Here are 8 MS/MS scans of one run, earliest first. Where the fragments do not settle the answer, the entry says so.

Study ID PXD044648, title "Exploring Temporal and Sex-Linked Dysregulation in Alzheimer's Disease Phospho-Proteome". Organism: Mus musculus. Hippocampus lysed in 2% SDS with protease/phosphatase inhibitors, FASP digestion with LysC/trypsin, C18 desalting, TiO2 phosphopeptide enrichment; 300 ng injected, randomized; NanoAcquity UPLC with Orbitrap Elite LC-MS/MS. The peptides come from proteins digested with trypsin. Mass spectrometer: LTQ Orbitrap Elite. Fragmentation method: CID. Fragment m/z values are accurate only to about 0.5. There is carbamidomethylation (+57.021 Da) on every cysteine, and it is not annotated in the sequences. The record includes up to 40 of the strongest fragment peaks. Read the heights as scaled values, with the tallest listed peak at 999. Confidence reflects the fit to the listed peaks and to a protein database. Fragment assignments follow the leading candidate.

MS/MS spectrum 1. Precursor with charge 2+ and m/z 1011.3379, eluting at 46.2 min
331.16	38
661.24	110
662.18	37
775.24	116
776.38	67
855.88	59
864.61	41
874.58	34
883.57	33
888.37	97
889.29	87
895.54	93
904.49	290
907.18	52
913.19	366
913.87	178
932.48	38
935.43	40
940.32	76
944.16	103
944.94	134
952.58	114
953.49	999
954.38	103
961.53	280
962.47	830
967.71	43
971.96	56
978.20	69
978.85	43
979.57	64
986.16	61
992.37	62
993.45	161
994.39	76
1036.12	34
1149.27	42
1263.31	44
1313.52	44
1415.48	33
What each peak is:
331.16	y3 +SPK
661.24	y6 +SQD
775.24	y7 +N
888.37	y8 +L
1313.52	y11 +S(ph)EE
932.48	y15++
967.71	y16++ +A
907.18	b8-H3PO4
1036.12	b9-H3PO4
1149.27	b10-H3PO4
1263.31	b11-H3PO4
962.47	parent-H3PO4++
662.18	y6 M+1
776.38	y7 M+1
Putative peptide: SAS(ph)S(ph)DTS(ph)EELNSQDSPK [0.40]; SAS(ph)SDT(ph)S(ph)EELNSQDSPK [0.15]; SASS(ph)DT(ph)S(ph)EELNSQDSPK [0.10]; S(ph)ASS(ph)DTS(ph)EELNSQDSPK [0.10]
Same sequence; the site is what is uncertain.

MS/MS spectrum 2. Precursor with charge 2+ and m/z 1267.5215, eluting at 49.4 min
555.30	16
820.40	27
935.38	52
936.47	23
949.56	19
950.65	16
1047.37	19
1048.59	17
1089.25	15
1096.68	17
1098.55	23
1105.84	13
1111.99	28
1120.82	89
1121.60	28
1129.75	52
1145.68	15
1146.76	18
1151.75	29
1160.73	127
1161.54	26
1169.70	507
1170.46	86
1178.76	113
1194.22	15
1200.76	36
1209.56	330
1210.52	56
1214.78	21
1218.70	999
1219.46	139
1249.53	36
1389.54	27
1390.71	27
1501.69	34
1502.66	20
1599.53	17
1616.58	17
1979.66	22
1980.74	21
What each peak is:
555.30	y4
1047.37	y8
820.40	b8
935.38	b9 +D
949.56	y8-H3PO4
1501.69	y13-H3PO4
1616.58	y14-H3PO4
1389.54	b14-H3PO4
1218.70	parent-H3PO4++
936.47	b9 M+1
1390.71	b14-H3PO4 M+1
1502.66	y13-H3PO4 M+1
Putative peptide: LQHTGPADDGATRS(ph)PS(ph)IDS(ph)IQK [0.80]; LQHTGPADDGAT(ph)RSPS(ph)IDS(ph)IQK [0.05]
Same sequence; the site is what is uncertain.

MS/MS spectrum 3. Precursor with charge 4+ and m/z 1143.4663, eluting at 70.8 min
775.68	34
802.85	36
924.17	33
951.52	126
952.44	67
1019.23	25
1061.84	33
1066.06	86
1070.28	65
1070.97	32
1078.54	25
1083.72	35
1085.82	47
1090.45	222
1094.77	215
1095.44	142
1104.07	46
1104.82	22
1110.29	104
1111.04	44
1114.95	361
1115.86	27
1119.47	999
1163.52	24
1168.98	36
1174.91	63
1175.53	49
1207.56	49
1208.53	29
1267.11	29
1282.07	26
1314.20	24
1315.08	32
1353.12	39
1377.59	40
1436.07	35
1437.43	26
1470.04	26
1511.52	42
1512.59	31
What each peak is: none
Putative peptide: unknown

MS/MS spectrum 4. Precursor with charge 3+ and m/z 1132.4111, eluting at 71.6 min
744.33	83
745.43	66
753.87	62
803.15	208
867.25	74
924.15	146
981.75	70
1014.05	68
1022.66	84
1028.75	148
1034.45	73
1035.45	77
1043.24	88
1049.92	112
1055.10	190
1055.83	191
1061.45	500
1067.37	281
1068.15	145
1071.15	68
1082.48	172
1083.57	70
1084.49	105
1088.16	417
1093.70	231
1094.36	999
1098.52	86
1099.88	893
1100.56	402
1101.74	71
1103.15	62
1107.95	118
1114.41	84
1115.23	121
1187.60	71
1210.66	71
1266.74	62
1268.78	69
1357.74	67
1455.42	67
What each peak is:
1266.74	y11
803.15	y14++ +PLQ
867.25	y15++ +K
924.15	y16++ +N
981.75	y17++ +D
1268.78	y21++
1094.36	b18++
753.87	y14-H3PO4++
1099.88	parent-H3PO4+++
Putative peptide: EEDGS(ph)FDYS(ph)DEDNKPLQGS(ph)QTS(ph)LDGTIK [0.15]; EEDGS(ph)FDYS(ph)DEDNKPLQGSQTS(ph)LDGT(ph)IK [0.10]; EEDGS(ph)FDYS(ph)DEDNKPLQGSQT(ph)S(ph)LDGTIK [0.10]; EEDGS(ph)FDYS(ph)DEDNKPLQGS(ph)QTSLDGT(ph)IK [0.10]
Same sequence; the site is what is uncertain.

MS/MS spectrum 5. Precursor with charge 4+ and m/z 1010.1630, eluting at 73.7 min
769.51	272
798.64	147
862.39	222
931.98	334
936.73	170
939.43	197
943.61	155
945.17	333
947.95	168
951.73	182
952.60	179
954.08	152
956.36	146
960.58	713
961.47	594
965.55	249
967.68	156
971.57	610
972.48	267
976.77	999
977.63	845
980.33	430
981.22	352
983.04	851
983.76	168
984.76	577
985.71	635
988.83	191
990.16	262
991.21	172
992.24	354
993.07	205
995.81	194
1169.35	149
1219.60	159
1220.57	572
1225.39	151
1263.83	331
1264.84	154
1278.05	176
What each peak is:
985.71	parent-H3PO4++++
Putative peptide: AASGITNQMSIDELS(ph)PCEEEAPSSPAEDEHNQNGNLD selected as M+1 [0.40]

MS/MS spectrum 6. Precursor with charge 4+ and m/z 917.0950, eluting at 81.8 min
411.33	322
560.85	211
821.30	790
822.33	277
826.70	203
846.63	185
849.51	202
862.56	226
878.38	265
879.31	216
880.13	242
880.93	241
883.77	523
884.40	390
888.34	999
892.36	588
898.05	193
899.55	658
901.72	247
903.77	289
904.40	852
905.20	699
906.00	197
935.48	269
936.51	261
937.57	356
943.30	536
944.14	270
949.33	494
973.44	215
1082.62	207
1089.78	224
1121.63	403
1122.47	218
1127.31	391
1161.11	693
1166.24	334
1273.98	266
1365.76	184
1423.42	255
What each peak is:
884.40	y14++
892.36	b16++
826.70	y13++ or b15-NH3++
888.34	b24-H3PO4+++ or y7-H2O
Putative peptide: MHNLHGTRPS(ph)PSEGSDDDEEDEDEEDEEEQK [0.60]

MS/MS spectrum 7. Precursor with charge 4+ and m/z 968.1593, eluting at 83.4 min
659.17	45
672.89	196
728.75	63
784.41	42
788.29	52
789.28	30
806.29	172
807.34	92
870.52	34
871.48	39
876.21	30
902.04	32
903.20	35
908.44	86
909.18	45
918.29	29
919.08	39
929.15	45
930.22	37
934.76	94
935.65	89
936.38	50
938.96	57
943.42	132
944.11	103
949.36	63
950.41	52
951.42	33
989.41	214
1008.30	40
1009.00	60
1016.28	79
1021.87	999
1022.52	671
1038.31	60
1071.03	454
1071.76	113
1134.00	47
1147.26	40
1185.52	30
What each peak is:
672.89	y20+++
908.44	y26+++
1021.87	y29+++ +PNE
1071.03	y30+++ +F
659.17	b6
806.29	b7 +F
943.42	parent-H3PO4++++
807.34	b7 M+1
Putative peptide: DSLDDLFPNEDEQS(ph)PAPS(ph)PGGGDVAAQHGGYEIPAR selected as M+1 [0.60]

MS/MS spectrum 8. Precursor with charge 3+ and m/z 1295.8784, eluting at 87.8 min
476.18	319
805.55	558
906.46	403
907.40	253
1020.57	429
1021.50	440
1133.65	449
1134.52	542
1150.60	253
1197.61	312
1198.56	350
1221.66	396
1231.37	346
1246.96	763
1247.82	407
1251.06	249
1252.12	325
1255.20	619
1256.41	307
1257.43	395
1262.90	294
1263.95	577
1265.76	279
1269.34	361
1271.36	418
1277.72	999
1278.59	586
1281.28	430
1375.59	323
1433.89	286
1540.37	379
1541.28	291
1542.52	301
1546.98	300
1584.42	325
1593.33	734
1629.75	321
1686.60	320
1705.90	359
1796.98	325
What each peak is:
476.18	y4
805.55	y7 +SLE
906.46	y8 +T
1020.57	y9 +N
1133.65	y10 +L
1269.34	b24++
1584.42	b30++
1262.90	parent-H3PO4+++
907.40	y8 M+1
Putative peptide: S(ph)MSEDAGPQESNPSADDFTSESTSDVLNTSLETVTR selected as M+1 [0.10]; SMSEDAGPQES(ph)NPSADDFTSESTSDVLNTSLETVTR selected as M+1 [0.10]; SMS(ph)EDAGPQESNPSADDFTSESTSDVLNTSLETVTR selected as M+1 [0.05]; SMSEDAGPQESNPS(ph)ADDFTSESTSDVLNTSLETVTR selected as M+1 [0.05]
Same sequence; the site is what is uncertain.